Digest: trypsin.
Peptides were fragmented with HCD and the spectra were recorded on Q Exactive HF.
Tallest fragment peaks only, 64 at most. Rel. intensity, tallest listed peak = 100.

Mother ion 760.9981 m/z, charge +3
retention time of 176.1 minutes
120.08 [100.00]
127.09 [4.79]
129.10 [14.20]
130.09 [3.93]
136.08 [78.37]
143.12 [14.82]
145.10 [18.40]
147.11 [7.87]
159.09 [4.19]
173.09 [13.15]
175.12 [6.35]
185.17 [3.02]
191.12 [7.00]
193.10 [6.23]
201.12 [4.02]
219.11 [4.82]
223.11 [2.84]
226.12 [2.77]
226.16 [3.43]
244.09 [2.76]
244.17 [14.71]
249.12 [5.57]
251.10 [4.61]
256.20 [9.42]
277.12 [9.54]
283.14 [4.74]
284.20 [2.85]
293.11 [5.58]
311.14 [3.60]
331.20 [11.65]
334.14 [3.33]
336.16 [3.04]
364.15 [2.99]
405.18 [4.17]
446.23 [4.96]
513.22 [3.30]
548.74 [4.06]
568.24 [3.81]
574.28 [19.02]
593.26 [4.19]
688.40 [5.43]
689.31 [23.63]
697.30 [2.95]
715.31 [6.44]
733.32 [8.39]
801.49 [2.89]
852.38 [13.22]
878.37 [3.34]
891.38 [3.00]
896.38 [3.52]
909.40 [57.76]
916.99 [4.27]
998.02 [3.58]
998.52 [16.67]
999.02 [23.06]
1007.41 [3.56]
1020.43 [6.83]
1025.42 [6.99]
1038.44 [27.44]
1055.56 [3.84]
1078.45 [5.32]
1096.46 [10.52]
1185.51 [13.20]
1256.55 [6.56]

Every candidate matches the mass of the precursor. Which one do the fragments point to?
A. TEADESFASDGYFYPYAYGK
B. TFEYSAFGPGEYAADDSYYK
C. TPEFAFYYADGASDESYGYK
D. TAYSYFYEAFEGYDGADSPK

Selected: D, TAYSYFYEAFEGYDGADSPK. The b and y ion matches total 1 for A, 2 for B, 1 for C and 18 for D.

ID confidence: very high, 99%
Assignments: 120.08 imm F | 129.10 y1-H2O | 130.09 y1-NH3 | 136.08 imm Y | 145.10 a2 | 147.11 y1 | 173.09 b2 | 191.12 int. AF-CO | 219.11 int. AF | 223.11 int. YS-CO | 226.16 y2-H2O | 244.09 int. DGA | 244.17 y2 | 249.12 int. FE-CO | 251.10 int. YS | 277.12 int. FE | 283.14 int. YF-CO | 293.11 int. YE | 311.14 int. YF | 331.20 y3 | 334.14 int. FEG | 336.16 b3 | 364.15 int. YEA | 405.18 b4-H2O | 446.23 y4 | 568.24 b5-H2O | 574.28 y6 | 593.26 y11++ | 689.31 y7 | 715.31 b6-H2O | 733.32 b6 | 852.38 y8 | 878.37 b7-H2O | 896.38 b7 | 909.40 y9 | 1007.41 b8-H2O | 1020.43 y10-H2O | 1025.42 b8 | 1038.44 y10 | 1078.45 b9-H2O | 1096.46 b9 | 1185.51 y11 | 1256.55 y12